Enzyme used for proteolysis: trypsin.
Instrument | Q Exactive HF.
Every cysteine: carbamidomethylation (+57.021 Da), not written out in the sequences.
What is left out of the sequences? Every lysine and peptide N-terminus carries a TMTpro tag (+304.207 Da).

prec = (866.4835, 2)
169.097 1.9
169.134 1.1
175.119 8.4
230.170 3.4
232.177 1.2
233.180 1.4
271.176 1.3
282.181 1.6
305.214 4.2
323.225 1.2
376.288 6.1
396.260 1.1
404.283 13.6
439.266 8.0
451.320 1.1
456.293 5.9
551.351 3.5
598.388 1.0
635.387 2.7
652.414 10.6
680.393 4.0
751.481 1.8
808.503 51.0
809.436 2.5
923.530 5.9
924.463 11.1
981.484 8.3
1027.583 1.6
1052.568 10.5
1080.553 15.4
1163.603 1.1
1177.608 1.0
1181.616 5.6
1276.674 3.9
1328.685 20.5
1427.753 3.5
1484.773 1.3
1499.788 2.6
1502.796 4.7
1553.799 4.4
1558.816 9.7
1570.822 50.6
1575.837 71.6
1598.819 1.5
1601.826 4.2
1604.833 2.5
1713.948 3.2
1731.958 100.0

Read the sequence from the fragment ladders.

For precursor m/z 866.4835 and charge 2+: neutral mass 1730.952 Da.

Here is the y series, read from the C-terminus and starting from water plus a proton (19.018):
y1 175.119: +156.101 = R
y? 456.293: +281.174 = an unread stretch
y? 652.414: +196.121 = perhaps P + V (order unknown)
y? 751.481: +99.067 = V
y? 808.503: +57.022 = G
y? 923.530: +115.027 = D
y? 1052.568: +129.038 = E
y? 1181.616: +129.048 = E
y? 1328.685: +147.069 = F
Between the last y ion and the whole peptide (MH+): 403.27 = V with the terminal +304.21

b ions, from the N-terminus, starting at a proton (1.007):
b1 404.283: +403.276 = V with the terminal +304.21
b2 551.351: +147.068 = F
b3 680.393: +129.042 = E
b4 809.436: +129.043 = E
b5 924.463: +115.027 = D
b6 981.484: +57.021 = G
b7 1080.553: +99.069 = V
b8 1177.608: +97.055 = P
b9 1276.674: +99.066 = V

Result: VFEEDGVPV{281.174}R, incomplete where a mass is shown.

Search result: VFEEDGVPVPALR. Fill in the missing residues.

- PAL: calculated 281.174, observed 281.174
Total: 1730.953 Da calculated, 1730.952 Da from the precursor.

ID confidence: secure
Interpreted peaks:
ion	m/z
int PA	169.097
y1+	175.119
y2-NH3+	271.176
int PAL	282.181
intact tag	305.214
a1+	376.288
b1+	404.283
y4-NH3+	439.266
y4+	456.293
b2+	551.351
y6-NH3+	635.387
y6+	652.414
b3+	680.393
y7+	751.481
y8+	808.503
b4+	809.436
y9+	923.530
b5+	924.463
b6+	981.484
y10+	1052.568
b7+	1080.553
y11-H2O+	1163.603
b8+	1177.608
y11+	1181.616
b9+	1276.674
y12+	1328.685
parent+	1731.958